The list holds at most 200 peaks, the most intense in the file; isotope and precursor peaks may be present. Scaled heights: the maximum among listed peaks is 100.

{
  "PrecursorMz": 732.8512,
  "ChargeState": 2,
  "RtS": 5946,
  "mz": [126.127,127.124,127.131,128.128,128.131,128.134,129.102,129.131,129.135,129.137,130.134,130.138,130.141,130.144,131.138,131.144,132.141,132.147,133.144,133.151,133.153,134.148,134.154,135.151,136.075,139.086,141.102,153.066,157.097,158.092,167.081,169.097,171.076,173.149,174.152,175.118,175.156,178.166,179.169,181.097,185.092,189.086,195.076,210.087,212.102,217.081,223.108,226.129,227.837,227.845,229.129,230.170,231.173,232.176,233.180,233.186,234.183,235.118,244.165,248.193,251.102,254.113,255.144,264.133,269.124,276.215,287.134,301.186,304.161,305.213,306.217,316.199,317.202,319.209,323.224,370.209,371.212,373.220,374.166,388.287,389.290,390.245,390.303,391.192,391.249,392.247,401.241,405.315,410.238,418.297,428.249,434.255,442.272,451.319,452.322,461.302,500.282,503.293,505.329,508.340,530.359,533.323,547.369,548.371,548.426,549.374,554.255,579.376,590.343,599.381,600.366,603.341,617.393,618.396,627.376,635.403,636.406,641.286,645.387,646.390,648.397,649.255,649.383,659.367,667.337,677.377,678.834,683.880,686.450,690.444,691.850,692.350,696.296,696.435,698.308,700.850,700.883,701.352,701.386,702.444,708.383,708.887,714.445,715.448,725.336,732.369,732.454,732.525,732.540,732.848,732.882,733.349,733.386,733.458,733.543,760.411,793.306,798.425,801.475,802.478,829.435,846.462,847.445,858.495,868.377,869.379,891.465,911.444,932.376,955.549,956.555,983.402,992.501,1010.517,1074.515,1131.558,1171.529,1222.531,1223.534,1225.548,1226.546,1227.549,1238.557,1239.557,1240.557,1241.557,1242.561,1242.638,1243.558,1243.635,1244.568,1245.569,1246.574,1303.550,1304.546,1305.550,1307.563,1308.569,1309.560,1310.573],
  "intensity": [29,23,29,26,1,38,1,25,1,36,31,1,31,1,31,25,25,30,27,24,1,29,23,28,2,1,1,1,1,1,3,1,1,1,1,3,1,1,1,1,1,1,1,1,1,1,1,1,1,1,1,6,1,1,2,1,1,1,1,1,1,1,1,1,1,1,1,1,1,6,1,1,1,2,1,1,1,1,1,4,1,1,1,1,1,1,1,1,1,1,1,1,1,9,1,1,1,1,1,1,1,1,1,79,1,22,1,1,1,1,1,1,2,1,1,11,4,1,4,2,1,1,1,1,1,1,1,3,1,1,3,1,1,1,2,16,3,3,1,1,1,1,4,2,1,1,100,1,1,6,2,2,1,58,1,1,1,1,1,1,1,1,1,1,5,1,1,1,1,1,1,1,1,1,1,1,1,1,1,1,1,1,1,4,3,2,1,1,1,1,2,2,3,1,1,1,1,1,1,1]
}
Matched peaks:
175.118  y1
304.161  y2
391.192  y3
554.255  y4
641.286  y5
932.376  y8
418.297  b1
533.323  b2
590.343  b3
677.377  b4
911.444  b6
1074.515  b7
158.092  y1-NH3
287.134  y2-NH3
374.166  y3-NH3
868.377  y8-CH4SO
983.402  y9-CH4SO
659.367  b4-H2O
760.411  b5-CH4SO
847.445  b6-CH4SO
1010.517  b7-CH4SO
390.303  a1
505.329  a2
649.383  a4
700.850  precursor-CH4SO++
732.848  precursor++
136.075  Y immonium
305.213  intact tag
126.127  reporter
127.124  reporter
127.131  reporter
128.128  reporter
128.131  reporter
128.134  reporter
129.131  reporter
129.135  reporter
129.137  reporter
130.134  reporter
130.138  reporter
130.141  reporter
130.144  reporter
131.138  reporter
131.144  reporter
132.141  reporter
132.147  reporter
133.144  reporter
133.151  reporter
133.153  reporter
134.148  reporter
134.154  reporter
135.151  reporter
306.217  intact tag 13C
701.352  precursor-CH4SO++ 13C
733.349  precursor++ 13C
869.379  y8-CH4SO 13C
Proposed peptide: (+304.21)-LDGSM(+15.99)SYSER
How sure: 90%
Modifications: a TMTpro tag on the N-terminus and oxidation on M5; Chemical formula: C54[13C]7H98N14[15N]2O23S; Calculated monoisotopic mass: 1463.6887 Da; Matched intensity: 59%; Bond coverage: 9 of 9; Protein: Lymphoid-specific helicase (HELLS, Q9NRZ9); Position in protein: 645-654; Organism: Homo sapiens

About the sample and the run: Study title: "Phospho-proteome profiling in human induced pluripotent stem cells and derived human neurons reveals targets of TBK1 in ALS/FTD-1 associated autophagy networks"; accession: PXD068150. The sample originates from Homo sapiens. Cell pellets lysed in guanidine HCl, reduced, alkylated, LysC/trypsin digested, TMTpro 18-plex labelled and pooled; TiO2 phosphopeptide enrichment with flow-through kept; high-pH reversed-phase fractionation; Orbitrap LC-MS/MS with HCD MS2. Conditions of this sample: method: TMTpro 18-plex, Orbitrap HCD MS2. The digestion used trypsin. Fragmented using HCD.